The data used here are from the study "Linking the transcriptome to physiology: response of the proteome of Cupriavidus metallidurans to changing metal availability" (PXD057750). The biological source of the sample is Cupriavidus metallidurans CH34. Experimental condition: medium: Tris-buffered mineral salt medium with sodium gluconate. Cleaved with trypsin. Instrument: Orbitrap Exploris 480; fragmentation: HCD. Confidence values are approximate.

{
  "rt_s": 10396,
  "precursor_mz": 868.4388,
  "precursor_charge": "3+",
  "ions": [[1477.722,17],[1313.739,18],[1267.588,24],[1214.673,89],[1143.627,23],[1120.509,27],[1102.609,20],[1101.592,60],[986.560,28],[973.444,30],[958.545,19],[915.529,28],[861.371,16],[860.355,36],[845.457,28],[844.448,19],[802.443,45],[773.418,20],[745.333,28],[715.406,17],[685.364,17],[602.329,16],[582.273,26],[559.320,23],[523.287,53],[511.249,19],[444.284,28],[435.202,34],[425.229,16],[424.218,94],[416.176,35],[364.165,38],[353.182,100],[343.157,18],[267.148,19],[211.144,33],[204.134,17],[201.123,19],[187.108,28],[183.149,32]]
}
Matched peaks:
y2 +GK 204.13
y3 +C(cam) 364.17
y4 +A 435.20
y5 +F 582.27
y6 +Y 745.33
y7 +D 860.36
y8 +L 973.44
y9 +F 1120.51
y10 +F 1267.59
y12 +PL 1477.72
b2 +SV 187.11
b4 +ND 416.18
b5-H2O 511.25
Possible sequences:
- SVNDILVQGAEPLFFLDYFAC(cam)GK, probability 0.90
Modifications: carbamidomethylation on C21
Protein's organism: Cupriavidus metallidurans
Measured neutral mass: 2602.295 Da